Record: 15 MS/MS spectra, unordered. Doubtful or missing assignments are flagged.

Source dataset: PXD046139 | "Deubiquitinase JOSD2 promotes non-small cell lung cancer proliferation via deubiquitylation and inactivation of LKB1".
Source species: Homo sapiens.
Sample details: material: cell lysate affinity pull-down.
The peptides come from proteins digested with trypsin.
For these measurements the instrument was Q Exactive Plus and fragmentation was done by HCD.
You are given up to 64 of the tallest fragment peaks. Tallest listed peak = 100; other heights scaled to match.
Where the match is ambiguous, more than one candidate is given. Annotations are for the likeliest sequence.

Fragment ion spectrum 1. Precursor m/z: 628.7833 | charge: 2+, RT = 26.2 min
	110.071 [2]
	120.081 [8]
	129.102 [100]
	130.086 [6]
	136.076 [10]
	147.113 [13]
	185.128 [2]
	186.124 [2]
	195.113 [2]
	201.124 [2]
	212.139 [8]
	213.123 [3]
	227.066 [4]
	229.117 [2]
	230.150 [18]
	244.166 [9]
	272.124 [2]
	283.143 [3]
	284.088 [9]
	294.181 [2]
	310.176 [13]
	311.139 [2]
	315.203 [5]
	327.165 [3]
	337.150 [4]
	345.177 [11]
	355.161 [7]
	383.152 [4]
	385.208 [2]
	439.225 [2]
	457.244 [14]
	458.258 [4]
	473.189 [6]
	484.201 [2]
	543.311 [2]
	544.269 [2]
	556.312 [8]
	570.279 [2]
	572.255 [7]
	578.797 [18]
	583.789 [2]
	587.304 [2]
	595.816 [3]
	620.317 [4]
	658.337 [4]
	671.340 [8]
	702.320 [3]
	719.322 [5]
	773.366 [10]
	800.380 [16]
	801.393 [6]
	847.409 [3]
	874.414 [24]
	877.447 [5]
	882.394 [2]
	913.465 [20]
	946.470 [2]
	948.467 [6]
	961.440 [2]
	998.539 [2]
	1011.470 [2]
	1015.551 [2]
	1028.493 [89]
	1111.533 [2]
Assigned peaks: y1-H2O 129.102 | y1-NH3 130.086 | y1 147.113 | b2 227.066 | y2 244.166 | b3 284.088 | y3 315.203 | a4 355.161 | b4 383.152 | b5 484.201 | y5 543.311 | y6 658.337 | y7 773.366 | y8 874.414
Leading candidate: EN[Ammonia-loss]GVTDDLDAPK
Probability: 70%
Also possible: none

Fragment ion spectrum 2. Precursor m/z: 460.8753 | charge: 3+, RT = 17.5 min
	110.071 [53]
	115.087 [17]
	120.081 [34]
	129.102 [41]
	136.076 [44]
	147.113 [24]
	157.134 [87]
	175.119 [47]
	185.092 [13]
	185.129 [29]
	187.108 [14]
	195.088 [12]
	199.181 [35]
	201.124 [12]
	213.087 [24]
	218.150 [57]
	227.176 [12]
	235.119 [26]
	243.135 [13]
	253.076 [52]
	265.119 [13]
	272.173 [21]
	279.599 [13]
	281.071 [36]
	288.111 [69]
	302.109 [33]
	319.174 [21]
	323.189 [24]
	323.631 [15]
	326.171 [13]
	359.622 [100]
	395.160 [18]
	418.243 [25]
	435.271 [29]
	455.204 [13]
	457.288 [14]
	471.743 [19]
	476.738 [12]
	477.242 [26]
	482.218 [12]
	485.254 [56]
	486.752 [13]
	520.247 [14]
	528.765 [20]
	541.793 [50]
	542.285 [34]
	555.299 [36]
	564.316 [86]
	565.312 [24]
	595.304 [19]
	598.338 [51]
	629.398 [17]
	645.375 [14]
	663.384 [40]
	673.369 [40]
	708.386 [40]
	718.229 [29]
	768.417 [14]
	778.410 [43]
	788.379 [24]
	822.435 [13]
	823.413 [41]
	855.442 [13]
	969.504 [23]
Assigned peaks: immonium H 110.071 | immonium F 120.081 | y1 175.119 | a2 253.076 | b2 281.071 | b5^2 302.109 | y5-H2O^2 323.189 | b6^2 359.622 | y3-NH3 418.243 | y3 435.271 | p-NH3^3 455.204 | y8^2 486.752 | y4 564.316 | y5-H2O 645.375 | y5 663.384 | b6 718.229 | y6 778.410
Leading candidate: C[Pyro-carbamidomethyl]HQGHDVEFIR
Probability: 75%
Also possible: none

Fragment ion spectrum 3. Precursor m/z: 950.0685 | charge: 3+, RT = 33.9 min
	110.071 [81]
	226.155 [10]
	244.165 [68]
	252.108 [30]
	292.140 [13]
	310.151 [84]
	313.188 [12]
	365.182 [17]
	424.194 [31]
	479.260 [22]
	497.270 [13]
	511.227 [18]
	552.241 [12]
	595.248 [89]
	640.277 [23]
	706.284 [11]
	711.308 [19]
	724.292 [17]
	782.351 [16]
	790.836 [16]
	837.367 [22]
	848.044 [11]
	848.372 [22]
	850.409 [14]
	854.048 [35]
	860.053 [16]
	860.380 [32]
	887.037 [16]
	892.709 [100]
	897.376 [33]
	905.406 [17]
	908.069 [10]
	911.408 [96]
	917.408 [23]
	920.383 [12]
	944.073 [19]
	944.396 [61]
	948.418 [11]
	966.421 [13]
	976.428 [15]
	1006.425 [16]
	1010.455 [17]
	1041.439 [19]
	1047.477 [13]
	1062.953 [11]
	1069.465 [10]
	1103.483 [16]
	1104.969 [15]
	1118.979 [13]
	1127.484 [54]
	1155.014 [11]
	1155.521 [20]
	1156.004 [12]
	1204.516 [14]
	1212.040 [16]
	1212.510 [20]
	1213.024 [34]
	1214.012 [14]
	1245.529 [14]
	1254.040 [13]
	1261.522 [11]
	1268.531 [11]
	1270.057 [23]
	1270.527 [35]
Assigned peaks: immonium H 110.071 | y2-H2O 226.155 | y2 244.165 | int. HN 252.108 | b3-H2O 292.140 | b3 310.151 | y3-H3PO4 313.188 | b4 424.194 | y5-H3PO4 497.270 | b5 511.227 | y9^2 552.241 | y5 595.248 | b6 640.277 | y6-H2O 706.284 | b7 711.308 | y6 724.292 | b8 782.351 | y13^2 790.836 | y7 837.367 | y23^3 892.709 | b9 897.376 | p-H3PO4^3 917.408 | p-H2O^3 944.073 | p-NH3^3 944.396 | y8-H2O 948.418 | y8 966.421 | y16^2 976.428 | b18^2 1006.425 | b10 1010.455 | b19^2 1062.953 | y18^2 1069.465 | y9 1103.483 | y19^2 1104.969 | b20-NH3^2 1118.979 | b20^2 1127.484 | y21-NH3^2 1204.516 | y21^2 1213.024 | b23-H3PO4^2 1254.040 | y22-NH3^2 1261.522 | b12 1268.531
Leading candidate: TAHNSEAADLEESFNEHELEPSS[Phospho]PK
Probability: 98%
Also possible: none
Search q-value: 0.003; Protein: Isoform 2 of PHD finger protein 6 (PHF6, Q8IWS0-2); Protein positions: 134-158; Species: Homo sapiens

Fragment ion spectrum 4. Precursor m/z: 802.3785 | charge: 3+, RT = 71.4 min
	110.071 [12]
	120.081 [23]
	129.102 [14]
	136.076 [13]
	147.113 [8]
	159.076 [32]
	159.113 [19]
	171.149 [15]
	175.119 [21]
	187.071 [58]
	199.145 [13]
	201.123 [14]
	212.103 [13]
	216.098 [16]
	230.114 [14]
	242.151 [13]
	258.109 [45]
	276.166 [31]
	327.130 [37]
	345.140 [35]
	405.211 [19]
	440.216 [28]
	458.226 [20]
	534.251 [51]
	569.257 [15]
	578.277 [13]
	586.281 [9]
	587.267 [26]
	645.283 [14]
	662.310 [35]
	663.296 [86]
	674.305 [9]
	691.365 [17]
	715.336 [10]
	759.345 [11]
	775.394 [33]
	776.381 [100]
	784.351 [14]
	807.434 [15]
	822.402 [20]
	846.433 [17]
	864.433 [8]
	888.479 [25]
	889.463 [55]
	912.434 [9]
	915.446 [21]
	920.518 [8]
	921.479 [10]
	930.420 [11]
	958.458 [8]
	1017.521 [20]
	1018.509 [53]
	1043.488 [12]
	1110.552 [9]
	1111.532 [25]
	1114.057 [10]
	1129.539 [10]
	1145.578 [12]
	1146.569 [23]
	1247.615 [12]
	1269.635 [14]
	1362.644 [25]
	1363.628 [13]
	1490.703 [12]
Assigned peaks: a2 159.076 | y1 175.119 | b2 187.071 | int. SL 201.123 | int. SQ 216.098 | a3 230.114 | int. QL 242.151 | b3 258.109 | y2 276.166 | b4-H2O 327.130 | b4 345.140 | y3 405.211 | b5-H2O 440.216 | b5 458.226 | y4 534.251 | b6-H2O 569.257 | b6 587.267 | y5-H2O 645.283 | y5 663.296 | b7 674.305 | y6-NH3 759.345 | y6 776.381 | b8-H2O 784.351 | y7 889.463 | b9 915.446 | y8 1018.509 | b10 1043.488 | y9-NH3 1129.539 | y9 1146.569 | y10 1247.615 | y11 1362.644 | y12 1490.703
Leading candidate: DAASLESQLQDTQELLQ[Deamidated]EETR
Probability: 90%
Also possible: none
Protein: Myosin-10 (MYH10, P35580); Protein positions: 1309-1329; Species: Homo sapiens

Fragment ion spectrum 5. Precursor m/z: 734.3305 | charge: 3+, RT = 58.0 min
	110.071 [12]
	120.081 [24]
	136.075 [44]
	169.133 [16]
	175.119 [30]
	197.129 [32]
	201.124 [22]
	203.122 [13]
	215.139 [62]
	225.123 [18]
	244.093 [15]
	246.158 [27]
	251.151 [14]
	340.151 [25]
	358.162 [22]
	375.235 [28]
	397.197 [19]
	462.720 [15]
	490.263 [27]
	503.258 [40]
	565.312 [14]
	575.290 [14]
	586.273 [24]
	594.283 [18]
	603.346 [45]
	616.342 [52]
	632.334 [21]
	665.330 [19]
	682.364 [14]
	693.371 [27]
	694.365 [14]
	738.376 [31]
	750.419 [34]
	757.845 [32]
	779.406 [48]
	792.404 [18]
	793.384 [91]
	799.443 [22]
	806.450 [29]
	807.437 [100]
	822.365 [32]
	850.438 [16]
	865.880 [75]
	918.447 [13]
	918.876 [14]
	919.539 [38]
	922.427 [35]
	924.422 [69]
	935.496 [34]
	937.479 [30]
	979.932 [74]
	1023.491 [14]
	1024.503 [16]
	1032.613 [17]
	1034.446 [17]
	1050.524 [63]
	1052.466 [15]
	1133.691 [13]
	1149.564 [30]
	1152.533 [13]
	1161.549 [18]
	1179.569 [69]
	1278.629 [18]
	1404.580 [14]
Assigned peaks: immonium Y 136.075 | y1 175.119 | a2 215.139 | b2-H2O 225.123 | y2 246.158 | b3-H2O 340.151 | b3 358.162 | y4 503.258 | y10^2 575.290 | y5 616.342 | y13^2 757.845 | y6 779.406 | y14^2 822.365 | y7 850.438 | y15^2 865.880 | y16^2 922.427 | y8 937.479 | y17^2 979.932 | b9-H2O 1034.446 | y10 1149.564 | b13-H2O 1404.580
Leading candidate: ELDLSELDDPDSAYLQEAR with a sodium ion in place of a proton (+21.982 Da); the site is not settled
Probability: 90%
Also possible: none
Protein: Death domain-associated protein 6 (DAXX, Q9UER7); Protein positions: 209-227; Species: Homo sapiens

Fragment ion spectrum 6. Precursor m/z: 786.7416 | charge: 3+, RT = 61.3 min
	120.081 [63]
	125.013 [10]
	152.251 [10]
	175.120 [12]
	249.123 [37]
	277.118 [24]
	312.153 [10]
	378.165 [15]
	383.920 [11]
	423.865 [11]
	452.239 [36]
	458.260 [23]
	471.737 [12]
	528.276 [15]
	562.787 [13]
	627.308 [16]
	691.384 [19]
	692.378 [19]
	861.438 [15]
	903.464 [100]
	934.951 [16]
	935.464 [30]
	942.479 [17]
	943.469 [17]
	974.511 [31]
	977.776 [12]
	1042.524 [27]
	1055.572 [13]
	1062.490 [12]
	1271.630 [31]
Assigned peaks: immonium F 120.081 | y1 175.120 | y8^2 452.239 | b8^2 471.737 | b9^2 528.276 | b10-H2O^2 562.787 | b11-H2O^2 627.308 | y6 691.384 | y8 903.464 | b17-NH3^2 934.951 | b8 942.479 | b17^2 943.469 | y9 974.511 | b11 1271.630
Leading candidate: RIDLSN[Deamidated]NQISELAPDAFQGLR
Probability: 45%
Also possible: RIDLSNN[Deamidated]QISELAPDAFQGLR (confidence 30%); RIDLSNNQ[Deamidated]ISELAPDAFQGLR (confidence 10%)
The doubt is over which residue is modified.
Protein: Slit homolog 2 protein (SLIT2, O94813); Protein positions: 328-348; Species: Homo sapiens

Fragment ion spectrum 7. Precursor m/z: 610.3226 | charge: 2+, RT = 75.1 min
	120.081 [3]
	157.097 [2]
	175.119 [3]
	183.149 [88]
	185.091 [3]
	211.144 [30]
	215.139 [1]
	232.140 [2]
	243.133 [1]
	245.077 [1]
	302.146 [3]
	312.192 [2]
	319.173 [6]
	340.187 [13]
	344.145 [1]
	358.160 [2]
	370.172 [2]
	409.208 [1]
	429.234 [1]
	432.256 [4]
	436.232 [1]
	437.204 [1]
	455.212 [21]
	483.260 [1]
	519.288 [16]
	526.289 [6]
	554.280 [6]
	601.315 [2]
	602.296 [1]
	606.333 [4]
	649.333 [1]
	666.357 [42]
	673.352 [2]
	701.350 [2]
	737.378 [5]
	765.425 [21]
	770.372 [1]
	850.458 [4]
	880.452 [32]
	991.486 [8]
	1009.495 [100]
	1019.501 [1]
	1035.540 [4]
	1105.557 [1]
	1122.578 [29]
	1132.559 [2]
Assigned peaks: immonium F 120.081 | a2 157.097 | y1 175.119 | b2 185.091 | b4 370.172 | y3 436.232 | b5 483.260 | p-H2O^2 601.315 | y5 606.333 | y6 737.378 | y7 850.458 | y9 1035.540 | y10-NH3 1105.557 | y10 1122.578
Leading candidate: PSGQLMGLFNR
Probability: 85%
Also possible: none
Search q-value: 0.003; Protein: RNA cytidine acetyltransferase (NAT10, Q9H0A0); Protein positions: 887-897; Species: Homo sapiens; Termini: one end was not made by the enzyme

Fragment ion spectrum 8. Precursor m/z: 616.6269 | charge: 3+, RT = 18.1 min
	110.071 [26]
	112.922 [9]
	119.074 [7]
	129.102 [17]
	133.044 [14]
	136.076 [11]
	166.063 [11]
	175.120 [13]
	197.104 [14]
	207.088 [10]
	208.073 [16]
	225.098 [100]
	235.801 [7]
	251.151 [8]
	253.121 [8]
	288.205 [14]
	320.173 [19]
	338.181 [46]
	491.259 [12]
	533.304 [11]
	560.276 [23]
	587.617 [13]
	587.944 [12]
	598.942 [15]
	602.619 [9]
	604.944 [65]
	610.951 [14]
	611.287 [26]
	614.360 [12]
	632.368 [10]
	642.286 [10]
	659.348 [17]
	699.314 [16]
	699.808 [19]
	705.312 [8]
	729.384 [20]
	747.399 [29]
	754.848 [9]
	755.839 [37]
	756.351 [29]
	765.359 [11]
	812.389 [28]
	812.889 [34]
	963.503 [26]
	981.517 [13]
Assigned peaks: no ion series assigned
Leading candidate: no reliable match

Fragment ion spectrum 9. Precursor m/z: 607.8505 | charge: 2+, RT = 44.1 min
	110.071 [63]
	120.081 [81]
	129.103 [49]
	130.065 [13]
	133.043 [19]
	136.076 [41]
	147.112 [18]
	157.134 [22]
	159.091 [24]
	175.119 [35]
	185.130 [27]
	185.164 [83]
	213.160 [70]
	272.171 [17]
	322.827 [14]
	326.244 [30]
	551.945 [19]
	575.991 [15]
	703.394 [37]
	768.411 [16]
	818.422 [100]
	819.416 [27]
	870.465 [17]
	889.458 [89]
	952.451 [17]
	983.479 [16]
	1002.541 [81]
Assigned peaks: y1 175.119 | a2 185.164 | b2 213.160 | b3 326.244 | y6 703.394 | y8 889.458 | y9 1002.541
Leading candidate: LVLGQ[Deamidated]MVQAVR
Probability: 95%
Also possible: none
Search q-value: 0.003; Protein: Putative uncharacterized protein LOC100129027 (Q6AWC8); Protein positions: 72-82; Species: Homo sapiens

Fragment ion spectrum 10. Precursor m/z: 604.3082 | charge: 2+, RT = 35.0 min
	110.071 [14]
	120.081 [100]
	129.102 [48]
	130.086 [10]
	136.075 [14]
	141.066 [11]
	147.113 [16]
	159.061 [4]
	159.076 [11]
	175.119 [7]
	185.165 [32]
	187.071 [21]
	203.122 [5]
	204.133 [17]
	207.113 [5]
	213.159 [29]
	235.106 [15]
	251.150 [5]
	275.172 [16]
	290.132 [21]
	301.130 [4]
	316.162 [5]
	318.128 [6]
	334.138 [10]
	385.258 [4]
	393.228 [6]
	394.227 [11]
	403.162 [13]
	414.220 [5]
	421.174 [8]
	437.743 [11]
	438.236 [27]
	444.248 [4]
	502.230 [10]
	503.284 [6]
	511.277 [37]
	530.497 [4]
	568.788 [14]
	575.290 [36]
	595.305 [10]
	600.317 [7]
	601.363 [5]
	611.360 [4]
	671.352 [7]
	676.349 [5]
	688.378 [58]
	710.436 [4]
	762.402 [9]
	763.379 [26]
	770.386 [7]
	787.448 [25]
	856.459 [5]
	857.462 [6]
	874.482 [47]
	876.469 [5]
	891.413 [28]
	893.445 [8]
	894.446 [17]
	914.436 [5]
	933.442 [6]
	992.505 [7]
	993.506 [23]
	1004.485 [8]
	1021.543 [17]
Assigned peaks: immonium H 110.071 | immonium F 120.081 | y1-H2O 129.102 | y1-NH3 130.086 | immonium Y 136.075 | y1 147.113 | a2 159.076 | int. VL-CO 185.165 | b2 187.071 | y2 204.133 | int. FS-CO 207.113 | int. VL 213.159 | int. FS 235.106 | int. LH 251.150 | y3 275.172 | int. HY 301.130 | b3 334.138 | y7^2 394.227 | b4-H2O 403.162 | b4 421.174 | y8^2 437.743 | y4 438.236 | b5-H2O 502.230 | y9^2 511.277 | y10^2 568.788 | y5 575.290 | p-H2O^2 595.305 | y6-NH3 671.352 | y6 688.378 | b7 770.386 | y7 787.448 | y8-H2O 856.459 | y8-NH3 857.462 | y8 874.482 | b8 933.442 | b9 1004.485 | y9 1021.543
Leading candidate: ADFSVLHYAGK
Probability: 99%
Also possible: none
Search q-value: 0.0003; Protein: Myosin-14 (MYH14, Q7Z406); Protein positions: 592-602; Species: Homo sapiens; Termini: one end was not made by the enzyme

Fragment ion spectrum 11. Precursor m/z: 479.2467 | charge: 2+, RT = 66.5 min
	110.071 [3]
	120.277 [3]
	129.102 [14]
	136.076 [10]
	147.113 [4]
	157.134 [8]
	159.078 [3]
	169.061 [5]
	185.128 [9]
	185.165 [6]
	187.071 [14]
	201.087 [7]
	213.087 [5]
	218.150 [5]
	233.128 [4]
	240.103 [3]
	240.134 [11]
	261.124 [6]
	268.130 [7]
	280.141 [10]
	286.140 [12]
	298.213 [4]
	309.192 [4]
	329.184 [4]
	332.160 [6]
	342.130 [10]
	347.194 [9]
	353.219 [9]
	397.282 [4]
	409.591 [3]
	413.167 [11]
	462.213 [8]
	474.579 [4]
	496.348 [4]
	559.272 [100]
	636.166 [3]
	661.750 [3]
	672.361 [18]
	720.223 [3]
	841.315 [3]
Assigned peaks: y1-H2O 129.102 | y1 147.113 | a2 159.078 | b2-H2O 169.061 | b2 187.071 | int. EA 201.087 | int. PD 213.087 | y2 218.150 | b3-H2O 268.130 | y5^2 280.141 | b3 286.140 | y3-H2O 329.184 | int. PDE 342.130 | y3 347.194 | int. PDEA 413.167 | y4 462.213 | y5 559.272 | y6 672.361
Leading candidate: EGVIPDEAK
Probability: 99%
Also possible: none
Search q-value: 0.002; Protein: Serine/arginine-rich splicing factor 11 (SRSF11, Q05519); Protein positions: 112-120; Species: Homo sapiens; Termini: one end was not made by the enzyme

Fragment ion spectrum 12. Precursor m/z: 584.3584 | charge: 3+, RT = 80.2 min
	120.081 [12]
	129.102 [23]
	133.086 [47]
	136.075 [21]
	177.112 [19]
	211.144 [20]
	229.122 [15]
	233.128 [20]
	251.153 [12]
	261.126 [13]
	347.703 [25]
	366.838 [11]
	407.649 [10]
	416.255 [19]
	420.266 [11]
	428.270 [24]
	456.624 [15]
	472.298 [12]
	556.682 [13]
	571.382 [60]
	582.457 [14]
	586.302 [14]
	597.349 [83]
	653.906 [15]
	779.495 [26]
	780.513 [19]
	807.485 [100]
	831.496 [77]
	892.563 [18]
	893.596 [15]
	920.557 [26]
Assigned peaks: immonium F 120.081 | y1-H2O 129.102 | immonium Y 136.075 | int. PL 211.144 | b6^2 347.703 | y7^2 416.255 | y5 571.382 | b5 597.349 | y12-H2O^2 653.906 | a7 779.495 | b7 807.485 | y7 831.496 | b8 920.557
Leading candidate: [Delta:H(2)C(2)]-RFPVAPLIPYPLITK
Probability: 25%
Also possible: none

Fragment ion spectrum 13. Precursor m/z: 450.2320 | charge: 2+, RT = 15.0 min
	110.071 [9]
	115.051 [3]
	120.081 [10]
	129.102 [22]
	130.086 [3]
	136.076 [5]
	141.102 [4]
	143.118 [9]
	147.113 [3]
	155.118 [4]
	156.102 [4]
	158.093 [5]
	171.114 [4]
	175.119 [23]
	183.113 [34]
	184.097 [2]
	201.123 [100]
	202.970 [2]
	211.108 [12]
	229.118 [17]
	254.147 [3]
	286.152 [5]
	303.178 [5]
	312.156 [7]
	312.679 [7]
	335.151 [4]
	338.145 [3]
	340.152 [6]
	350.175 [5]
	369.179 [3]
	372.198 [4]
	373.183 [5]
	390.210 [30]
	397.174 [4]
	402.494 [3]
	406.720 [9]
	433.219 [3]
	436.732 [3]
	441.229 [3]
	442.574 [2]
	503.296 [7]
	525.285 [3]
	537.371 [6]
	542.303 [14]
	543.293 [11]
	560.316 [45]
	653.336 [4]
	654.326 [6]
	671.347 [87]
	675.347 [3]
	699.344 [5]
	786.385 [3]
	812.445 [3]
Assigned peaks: int. GL-CO 143.118 | y1-NH3 158.093 | int. GL 171.114 | y1 175.119 | a2 201.123 | b2-H2O 211.108 | b2 229.118 | y2-NH3 286.152 | y2 303.178 | a3 312.156 | b3 340.152 | a4 369.179 | y3-H2O 372.198 | y3-NH3 373.183 | y3 390.210 | b4 397.174 | p-H2O^2 441.229 | y4 503.296 | y5-H2O 542.303 | y5-NH3 543.293 | y5 560.316 | y6-H2O 653.336 | y6-NH3 654.326 | y6 671.347
Leading candidate: DLE[Dehydrated]GLSQR
Probability: 90%
Also possible: none
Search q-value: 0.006; Protein: Myosin-9 (MYH9, P35579); Protein positions: 1393-1400; Species: Homo sapiens

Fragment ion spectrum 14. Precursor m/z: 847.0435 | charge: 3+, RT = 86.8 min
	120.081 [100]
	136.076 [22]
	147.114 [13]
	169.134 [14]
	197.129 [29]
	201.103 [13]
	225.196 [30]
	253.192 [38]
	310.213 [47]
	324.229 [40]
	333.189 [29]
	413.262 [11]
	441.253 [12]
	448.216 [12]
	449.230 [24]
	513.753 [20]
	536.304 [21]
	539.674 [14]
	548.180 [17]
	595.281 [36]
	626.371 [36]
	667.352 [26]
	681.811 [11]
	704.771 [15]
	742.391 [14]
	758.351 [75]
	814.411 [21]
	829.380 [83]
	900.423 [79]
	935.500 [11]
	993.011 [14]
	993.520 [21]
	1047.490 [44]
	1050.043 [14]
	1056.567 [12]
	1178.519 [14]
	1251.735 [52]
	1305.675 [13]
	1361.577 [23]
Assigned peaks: immonium F 120.081 | immonium Y 136.076 | a2 225.196 | b2 253.192 | b3 324.229 | y3 333.189 | y4 448.216 | b5 536.304 | y5 595.281 | b6 667.352 | y6 758.351 | b7 814.411 | y7 829.380 | y8 900.423 | y9 1047.490 | y10 1178.519 | b12 1361.577
Leading candidate: [Delta:H(2)C(2)]-LLAPDMFTESDDMFAAYFDSAR
Probability: 90%
Also possible: none
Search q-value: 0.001; Protein: Serine/threonine-protein kinase PRP4 homolog (PRP4K, Q13523); Protein positions: 627-648; Species: Homo sapiens

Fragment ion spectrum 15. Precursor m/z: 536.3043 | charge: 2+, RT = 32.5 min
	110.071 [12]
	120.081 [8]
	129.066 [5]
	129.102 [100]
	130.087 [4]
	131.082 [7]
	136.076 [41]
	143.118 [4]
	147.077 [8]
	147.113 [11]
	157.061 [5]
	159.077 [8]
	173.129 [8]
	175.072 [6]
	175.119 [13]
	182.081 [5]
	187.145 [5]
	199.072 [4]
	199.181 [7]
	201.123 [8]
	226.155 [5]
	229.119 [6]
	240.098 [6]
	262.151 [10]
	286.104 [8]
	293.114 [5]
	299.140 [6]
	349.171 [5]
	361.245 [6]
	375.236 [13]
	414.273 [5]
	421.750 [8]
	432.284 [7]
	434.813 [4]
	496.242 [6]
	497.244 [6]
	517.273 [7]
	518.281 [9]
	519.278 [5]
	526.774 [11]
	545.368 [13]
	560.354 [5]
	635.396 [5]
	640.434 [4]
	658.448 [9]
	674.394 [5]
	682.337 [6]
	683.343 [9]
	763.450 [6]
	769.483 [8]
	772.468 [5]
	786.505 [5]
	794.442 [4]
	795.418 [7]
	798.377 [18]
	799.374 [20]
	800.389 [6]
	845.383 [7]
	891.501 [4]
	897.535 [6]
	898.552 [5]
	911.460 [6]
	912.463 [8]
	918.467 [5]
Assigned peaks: y1-H2O 129.102 | y1-NH3 130.087 | a2 147.077 | y1 147.113 | b2-H2O 157.061 | b2 175.072 | b3 286.104 | y3 361.245 | y4-H2O 414.273 | y4 432.284 | y5 545.368 | y6-H2O 640.434 | y6 658.448 | y7-NH3 769.483 | y7 786.505 | y8 897.535
Leading candidate: SSE[Dehydrated]QILATLK
Probability: 75%
Also possible: S[Dehydrated]SEQILATLK (confidence 5%); SS[Dehydrated]EQILATLK (confidence 5%)
The doubt is over which residue is modified.
Protein: Pre-mRNA-processing factor 19 (PRPF19, Q9UMS4); Protein positions: 252-261; Species: Homo sapiens